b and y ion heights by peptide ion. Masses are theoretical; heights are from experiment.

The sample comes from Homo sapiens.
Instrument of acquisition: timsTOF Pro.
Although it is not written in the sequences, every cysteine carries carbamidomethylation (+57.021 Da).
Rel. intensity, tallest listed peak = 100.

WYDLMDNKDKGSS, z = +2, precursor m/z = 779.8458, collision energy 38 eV
350.1499 (52.8) b2
465.1768 (100.0) b3
493.2253 (85.2) y5
578.2609 (38.9) b4
621.3203 (82.4) y6
709.3014 (68.5) b5
735.3632 (73.1) y7
824.3284 (47.2) b6
850.3901 (52.8) y8
981.4306 (41.7) y9
1094.5146 (46.3) y10
1181.4932 (23.1) b9
1209.5416 (36.1) y11
1372.6050 (19.4) y12

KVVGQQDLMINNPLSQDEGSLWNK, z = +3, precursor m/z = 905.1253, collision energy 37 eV
261.1557 (100.0) y2
327.2391 (64.6) b3
384.2605 (26.0) b4
447.2350 (70.8) y3
500.2682 (78.8) b9 2+
512.3191 (92.1) b5
538.7540 (96.0) y9 2+
556.8102 (89.7) b10 2+
560.3191 (29.1) y4
613.8317 (92.9) b11 2+
640.3777 (63.0) b6
670.8532 (77.9) b12 2+
687.3384 (84.2) y12 2+
704.3726 (42.5) y6
719.3796 (52.0) b13 2+
744.3599 (78.8) y13 2+
755.4046 (55.9) b7
819.4376 (77.9) b15 2+
833.4152 (44.1) y7
857.9234 (67.7) y15 2+
868.4887 (58.3) b8
948.4421 (42.5) y8
999.5292 (44.9) b9
1076.5007 (40.9) y9
1077.5284 (53.6) b20 2+
1112.6133 (24.4) b10
1163.5327 (44.9) y10
1165.5577 (17.3) y20 2+
1226.6561 (18.1) b11
1227.1101 (59.9) b22 2+
1340.6991 (52.7) b12
1373.6696 (7.9) y12

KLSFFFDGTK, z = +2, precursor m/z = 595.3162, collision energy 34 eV
242.1863 (55.9) b2
305.1819 (57.4) y3
567.2773 (89.0) y5
623.3552 (60.3) b5
714.3457 (100.0) y6
861.4141 (93.4) y7
942.4720 (97.8) b8
948.4462 (43.4) y8
1061.5303 (66.2) y9

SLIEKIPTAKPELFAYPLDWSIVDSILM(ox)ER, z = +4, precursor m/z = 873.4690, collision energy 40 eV
440.2157 (98.3) y7 2+
443.2500 (100.0) b4
451.1969 (81.2) y3
564.2810 (57.4) y4
571.3450 (69.7) b5
677.3651 (30.3) y5
684.4291 (95.1) b6
764.3971 (18.8) y6
781.4818 (31.2) b7
879.4241 (42.6) y7
901.5085 (72.1) b16 2+
978.4924 (98.3) y8
1064.0905 (63.9) b19 2+
1091.5765 (55.8) y9
1092.5559 (65.6) y18 2+
1157.1301 (36.9) b20 2+
1178.6085 (22.9) y10

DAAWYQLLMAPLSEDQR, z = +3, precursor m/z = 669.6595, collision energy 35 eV
303.1775 (46.8) y2
418.2045 (41.0) y3
422.7116 (90.6) y7 2+
444.1878 (59.7) b4
634.2791 (61.1) y5
735.3097 (43.2) b6
747.3632 (100.0) y6
844.4159 (73.4) y7
848.3937 (58.3) b7
915.4531 (59.0) y8
946.4722 (66.9) y16 2+
1046.4935 (17.3) y9
1272.6616 (6.5) y11